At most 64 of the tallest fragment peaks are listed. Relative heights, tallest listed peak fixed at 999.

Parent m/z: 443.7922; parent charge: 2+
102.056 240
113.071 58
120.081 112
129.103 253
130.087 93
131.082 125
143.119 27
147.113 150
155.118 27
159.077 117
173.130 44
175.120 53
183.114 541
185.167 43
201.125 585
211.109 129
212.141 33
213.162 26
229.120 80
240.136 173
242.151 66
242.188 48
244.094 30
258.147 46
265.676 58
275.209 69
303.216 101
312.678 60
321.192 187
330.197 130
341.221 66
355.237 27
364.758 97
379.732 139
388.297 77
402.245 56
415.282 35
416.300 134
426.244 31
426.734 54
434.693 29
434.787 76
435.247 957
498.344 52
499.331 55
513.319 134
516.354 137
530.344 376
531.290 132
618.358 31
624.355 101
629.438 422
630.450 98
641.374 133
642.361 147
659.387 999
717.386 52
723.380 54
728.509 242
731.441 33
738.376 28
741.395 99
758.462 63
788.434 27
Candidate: SLGLKQLK (0.95)
Modified residues: none; Matched intensity: 30%; From protein: 4-hydroxy-3-methylbut-2-enyl diphosphate reductase (ispH, A0A8S0WGN4); Protein positions: 562-569; Taxon: Acididesulfobacillus acetoxydans
Ions assigned: b2 at 201.125 | b2-H2O at 183.114 | y5 at 629.438 | y1-H2O at 129.103 | b3-H2O at 240.136 | y1 at 147.113 | y4 at 516.354 | y1-NH3 at 130.087 | p-H2O++ at 434.787 | b5 at 499.331 | y4-H2O at 498.344 | y2-H2O at 242.188 | b3 at 258.147 | a2 at 173.130

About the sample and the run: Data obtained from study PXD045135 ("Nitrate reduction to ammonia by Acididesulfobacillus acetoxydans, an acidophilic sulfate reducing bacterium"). The biological material was derived from Acididesulfobacillus acetoxydans. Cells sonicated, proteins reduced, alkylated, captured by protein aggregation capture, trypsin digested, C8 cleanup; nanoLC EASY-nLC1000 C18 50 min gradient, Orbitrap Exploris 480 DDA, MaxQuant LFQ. Conditions of this sample: strain: DSM 29876; material: cells; medium: anoxic basal medium with glycerol and yeast extract; time: mid-exponential phase; treatment: sulfate as electron acceptor (20 mM sulfate). Protease for the digest: trypsin. MS/MS on Orbitrap Exploris 480, fragmentation by HCD.